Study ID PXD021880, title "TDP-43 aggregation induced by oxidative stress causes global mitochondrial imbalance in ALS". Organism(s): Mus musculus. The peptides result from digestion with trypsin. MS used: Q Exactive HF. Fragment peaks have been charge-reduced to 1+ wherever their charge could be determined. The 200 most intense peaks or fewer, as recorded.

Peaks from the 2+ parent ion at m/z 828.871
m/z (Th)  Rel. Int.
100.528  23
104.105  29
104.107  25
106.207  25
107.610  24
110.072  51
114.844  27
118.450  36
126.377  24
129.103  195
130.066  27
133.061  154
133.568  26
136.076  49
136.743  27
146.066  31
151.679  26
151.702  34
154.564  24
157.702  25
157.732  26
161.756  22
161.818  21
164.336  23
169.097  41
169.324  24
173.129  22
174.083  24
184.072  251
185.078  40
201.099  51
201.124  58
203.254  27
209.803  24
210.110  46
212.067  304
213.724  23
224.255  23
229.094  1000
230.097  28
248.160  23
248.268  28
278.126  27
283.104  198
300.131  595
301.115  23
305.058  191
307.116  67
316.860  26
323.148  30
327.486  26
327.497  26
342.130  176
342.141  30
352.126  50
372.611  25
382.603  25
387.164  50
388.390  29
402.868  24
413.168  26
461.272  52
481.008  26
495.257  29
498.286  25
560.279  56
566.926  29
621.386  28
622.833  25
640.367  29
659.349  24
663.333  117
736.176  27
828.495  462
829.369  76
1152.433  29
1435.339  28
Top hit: NNASTDYDLSDKSIN
Conf.: favoured
Measured neutral mass: 1655.727 Da
Peak identities:
y1	133.061
immonium Y	136.076
internal LS-CO	173.129
a2	201.099
internal LS	201.124
b2-NH3	212.067
b2	229.094
b2 iso1	230.097
b3-NH3	283.104
b3	300.131
b4	387.164
y4	461.272
y6	663.333